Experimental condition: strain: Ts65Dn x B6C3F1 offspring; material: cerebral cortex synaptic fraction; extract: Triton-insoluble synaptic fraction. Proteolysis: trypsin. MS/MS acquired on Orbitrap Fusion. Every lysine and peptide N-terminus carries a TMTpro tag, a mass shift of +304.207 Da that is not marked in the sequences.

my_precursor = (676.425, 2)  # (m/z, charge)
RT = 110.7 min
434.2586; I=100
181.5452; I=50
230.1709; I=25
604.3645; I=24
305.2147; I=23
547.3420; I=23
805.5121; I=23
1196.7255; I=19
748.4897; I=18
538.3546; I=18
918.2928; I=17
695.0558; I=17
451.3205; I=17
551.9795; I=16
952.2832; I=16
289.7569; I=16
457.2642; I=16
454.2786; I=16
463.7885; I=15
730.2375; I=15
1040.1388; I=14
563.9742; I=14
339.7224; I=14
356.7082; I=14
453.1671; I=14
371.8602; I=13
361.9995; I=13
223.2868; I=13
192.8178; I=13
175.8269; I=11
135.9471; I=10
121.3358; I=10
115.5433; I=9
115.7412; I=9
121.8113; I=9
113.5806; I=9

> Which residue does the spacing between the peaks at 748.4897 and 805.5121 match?
It works out to 57.0224, which fits glycine (G) (residue mass 57.0215).

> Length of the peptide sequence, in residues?
A total of 7 residues.

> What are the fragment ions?
434.26 b1, 604.36 b3, 305.21 whole tag, 547.34 b2, 805.51 y5, 748.49 y4, 538.35 y2, 451.32 y1

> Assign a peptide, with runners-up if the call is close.
EIGPLSK
Confidence: 0.95